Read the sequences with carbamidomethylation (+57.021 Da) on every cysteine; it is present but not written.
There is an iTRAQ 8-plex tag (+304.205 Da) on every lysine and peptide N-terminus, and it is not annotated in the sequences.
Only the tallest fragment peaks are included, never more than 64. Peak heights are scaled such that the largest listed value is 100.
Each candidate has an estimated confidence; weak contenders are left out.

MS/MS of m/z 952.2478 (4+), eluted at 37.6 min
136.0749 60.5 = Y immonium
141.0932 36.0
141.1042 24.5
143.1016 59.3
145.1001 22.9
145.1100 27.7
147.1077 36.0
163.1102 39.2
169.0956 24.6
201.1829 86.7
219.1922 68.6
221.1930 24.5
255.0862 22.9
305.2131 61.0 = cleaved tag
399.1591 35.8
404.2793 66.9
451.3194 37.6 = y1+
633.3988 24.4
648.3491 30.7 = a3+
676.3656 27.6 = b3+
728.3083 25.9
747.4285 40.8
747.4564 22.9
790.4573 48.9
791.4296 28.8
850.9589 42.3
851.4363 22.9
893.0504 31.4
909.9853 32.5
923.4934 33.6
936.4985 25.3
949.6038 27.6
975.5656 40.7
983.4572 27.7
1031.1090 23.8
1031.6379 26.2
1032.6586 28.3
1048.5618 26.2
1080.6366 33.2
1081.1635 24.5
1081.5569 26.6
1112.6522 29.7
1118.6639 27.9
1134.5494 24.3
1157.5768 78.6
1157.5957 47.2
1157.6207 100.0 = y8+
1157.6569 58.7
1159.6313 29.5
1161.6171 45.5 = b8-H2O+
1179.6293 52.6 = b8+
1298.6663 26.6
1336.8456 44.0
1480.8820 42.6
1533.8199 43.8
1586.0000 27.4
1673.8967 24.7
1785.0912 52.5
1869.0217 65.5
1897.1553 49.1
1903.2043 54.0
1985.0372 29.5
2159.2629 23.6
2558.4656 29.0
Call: QNEFVGSLLGQGANVPNASQYAVPSTGSNYK
Certainty: 60%

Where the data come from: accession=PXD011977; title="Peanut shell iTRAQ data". Source species: Arachis hypogaea. The sample: run type: fraction series; material: shell; extract: high-pH reversed-phase peptide fraction; itraq channels: mixed treatment conditions. Digestion was done with trypsin. The measurements were made on TripleTOF 5600.